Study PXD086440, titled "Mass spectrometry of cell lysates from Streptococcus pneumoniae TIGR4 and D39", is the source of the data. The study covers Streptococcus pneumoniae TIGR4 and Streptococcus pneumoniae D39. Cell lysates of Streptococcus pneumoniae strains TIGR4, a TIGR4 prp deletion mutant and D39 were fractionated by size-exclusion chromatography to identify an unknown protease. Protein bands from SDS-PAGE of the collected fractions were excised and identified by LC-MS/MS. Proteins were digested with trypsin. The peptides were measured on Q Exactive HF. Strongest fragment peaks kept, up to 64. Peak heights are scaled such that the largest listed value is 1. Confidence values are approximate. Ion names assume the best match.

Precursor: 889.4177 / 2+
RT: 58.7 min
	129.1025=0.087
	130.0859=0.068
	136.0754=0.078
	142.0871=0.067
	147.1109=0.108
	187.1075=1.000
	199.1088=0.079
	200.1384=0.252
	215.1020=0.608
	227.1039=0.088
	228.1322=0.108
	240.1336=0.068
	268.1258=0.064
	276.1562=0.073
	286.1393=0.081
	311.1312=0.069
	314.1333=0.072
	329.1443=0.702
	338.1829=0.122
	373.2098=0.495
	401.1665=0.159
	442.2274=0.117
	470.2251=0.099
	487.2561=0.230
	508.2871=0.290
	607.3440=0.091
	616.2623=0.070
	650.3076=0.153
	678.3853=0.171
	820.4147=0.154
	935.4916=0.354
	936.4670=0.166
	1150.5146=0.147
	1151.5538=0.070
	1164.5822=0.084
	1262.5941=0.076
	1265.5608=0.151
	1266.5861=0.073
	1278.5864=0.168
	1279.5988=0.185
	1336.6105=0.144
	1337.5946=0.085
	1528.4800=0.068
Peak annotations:
129.1025  y1-H2O
130.0859  y1-NH3
136.0754  immonium Y
147.1109  y1
187.1075  a2
199.1088  int(PE-CO)
200.1384  int(NL-CO)
215.1020  b2
227.1039  int(PE)
228.1322  int(NL)
276.1562  y2
286.1393  int(DGL)
311.1312  b3-H2O
329.1443  b3
373.2098  y3
442.2274  b4
470.2251  y4-NH3
487.2561  y4
650.3076  y5
820.4147  y7
1150.5146  y10
1265.5608  y11
1336.6105  y12
Candidate peptides:
1. DVNLADSQDGLYNPEK, probability 0.99
Modifications: none; Chemical formula: C75H116N20O30; Intensity explained: 67%; Cleavages seen: 11 of 15; Protein: Oligopeptide-binding protein AliA (aliA, P35592); Protein positions: 399-414; Measured neutral mass: 1776.821 Da